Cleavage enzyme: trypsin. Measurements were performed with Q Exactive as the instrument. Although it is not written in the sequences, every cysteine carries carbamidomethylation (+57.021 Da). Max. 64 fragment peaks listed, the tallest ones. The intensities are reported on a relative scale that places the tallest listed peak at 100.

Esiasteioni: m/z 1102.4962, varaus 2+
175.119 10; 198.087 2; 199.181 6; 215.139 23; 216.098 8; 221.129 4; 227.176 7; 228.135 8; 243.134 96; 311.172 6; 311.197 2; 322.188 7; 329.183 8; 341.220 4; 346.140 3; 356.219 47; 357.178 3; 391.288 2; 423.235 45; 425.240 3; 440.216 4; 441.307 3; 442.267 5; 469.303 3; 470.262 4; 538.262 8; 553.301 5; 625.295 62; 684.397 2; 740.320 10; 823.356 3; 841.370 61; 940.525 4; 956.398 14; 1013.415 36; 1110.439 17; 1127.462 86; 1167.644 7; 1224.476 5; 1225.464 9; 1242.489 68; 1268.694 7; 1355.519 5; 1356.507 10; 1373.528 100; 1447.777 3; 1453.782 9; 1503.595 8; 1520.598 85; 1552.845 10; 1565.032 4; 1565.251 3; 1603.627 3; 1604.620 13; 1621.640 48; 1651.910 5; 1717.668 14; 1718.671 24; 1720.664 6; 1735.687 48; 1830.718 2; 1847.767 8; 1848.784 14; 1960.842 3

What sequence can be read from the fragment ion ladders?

Precursor at m/z 1102.4962 and 2+, hence neutral mass 2202.978 Da.

y ions in order from the C-terminus, measured from water plus a proton (19.018):
y1 175.119: +156.101 = R
y2 322.188: +147.069 = F
y3 423.235: +101.047 = T
y4 538.262: +115.027 = D
y5 625.295: +87.033 = S
y6 740.320: +115.025 = D
y7 841.370: +101.050 = T
y8 956.398: +115.028 = D
y9 1013.415: +57.017 = G
y10 1127.462: +114.047 = N
y11 1242.489: +115.027 = D
y12 1373.528: +131.039 = M
y13 1520.598: +147.070 = F
y14 1621.640: +101.042 = T
y15 1735.687: +114.047 = N
y16 1848.784: +113.097 = L/I
Going from the last y ion to the whole peptide (MH+): 355.20 = an open gap

b ions, from the N-terminus, starting at a proton (1.007):
b2 243.134: +242.127 = a gap (could be E + L/I, or K + N, in either order)
b3 356.219: +113.085 = L/I
b4 469.303: +113.084 = L/I
b6 684.397: +215.094 = a gap (could be N + T, or Q + S, in either order)

Combined: [242.127 Da]LLNTFMDNGDTDSDTFR. These steps give only the mass of each gap. L = Leu or Ile.

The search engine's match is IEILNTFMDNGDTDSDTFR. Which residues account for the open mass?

IE weighs 242.127, for the gap of 242.127.
Its calculated mass is 2202.974 Da, and the precursor gives 2202.978.

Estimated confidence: 99%
Assigned peaks: 175.119: y_1+; 198.087: int(NT-H2O); 199.181: int(IL-CO); 215.139: a_2+; 216.098: int(NT); 227.176: int(IL); 228.135: int(LN); 243.134: b_2+; 311.172: int(LNT-H2O); 322.188: y_2+; 329.183: int(LNT); 341.220: int(ILN); 356.219: b_3+; 423.235: y_3+; 441.307: a_4+; 442.267: int(ILNT); 469.303: b_4+; 470.262: int(EILN); 538.262: y_4+; 625.295: y_5+; 684.397: b_6+; 740.320: y_6+; 823.356: y_7-H2O+; 841.370: y_7+; 956.398: y_8+; 1013.415: y_9+; 1110.439: y_10-NH3+; 1127.462: y_10+; 1224.476: y_11-H2O+; 1225.464: y_11-NH3+; 1242.489: y_11+; 1355.519: y_12-H2O+; 1356.507: y_12-NH3+; 1373.528: y_12+; 1520.598: y_13+; 1603.627: y_14-H2O+; 1604.620: y_14-NH3+; 1621.640: y_14+; 1717.668: y_15-H2O+; 1718.671: y_15-NH3+; 1735.687: y_15+; 1848.784: y_16+